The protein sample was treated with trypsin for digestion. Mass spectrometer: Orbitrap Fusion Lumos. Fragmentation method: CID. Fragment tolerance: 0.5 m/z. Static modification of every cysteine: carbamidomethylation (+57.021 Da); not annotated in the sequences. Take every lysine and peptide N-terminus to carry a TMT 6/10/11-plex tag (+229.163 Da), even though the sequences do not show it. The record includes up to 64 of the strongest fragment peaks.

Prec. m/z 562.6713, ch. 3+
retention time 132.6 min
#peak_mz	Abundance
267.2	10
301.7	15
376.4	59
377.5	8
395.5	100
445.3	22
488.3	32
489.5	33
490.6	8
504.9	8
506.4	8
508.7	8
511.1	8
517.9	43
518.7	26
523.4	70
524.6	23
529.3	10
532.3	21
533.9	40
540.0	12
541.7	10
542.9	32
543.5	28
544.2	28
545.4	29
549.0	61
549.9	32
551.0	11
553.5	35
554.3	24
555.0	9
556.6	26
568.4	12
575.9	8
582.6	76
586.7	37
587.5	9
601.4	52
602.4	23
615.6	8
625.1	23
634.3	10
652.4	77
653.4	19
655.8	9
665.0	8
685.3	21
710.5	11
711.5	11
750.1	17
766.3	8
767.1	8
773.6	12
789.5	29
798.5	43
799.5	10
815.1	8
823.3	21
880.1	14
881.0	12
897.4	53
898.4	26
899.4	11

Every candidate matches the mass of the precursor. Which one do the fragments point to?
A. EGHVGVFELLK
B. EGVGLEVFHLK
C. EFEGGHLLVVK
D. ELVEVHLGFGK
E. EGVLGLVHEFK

E
Count the b and y ions that match: 9 for A, 6 for B, 4 for C, 5 for D and 12 for E.

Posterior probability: 0.99
Peak labels:
mz,ion
376.4,y1
377.5,y1 13C
395.5,y4²⁺
506.4,y2-NH3
517.9,b8²⁺
523.4,y2
524.6,y2 13C
582.6,b9²⁺
586.7,y8²⁺
652.4,y3
653.4,y3 13C
685.3,b5
789.5,y4
798.5,b6
799.5,b6 13C
897.4,b7
898.4,b7 13C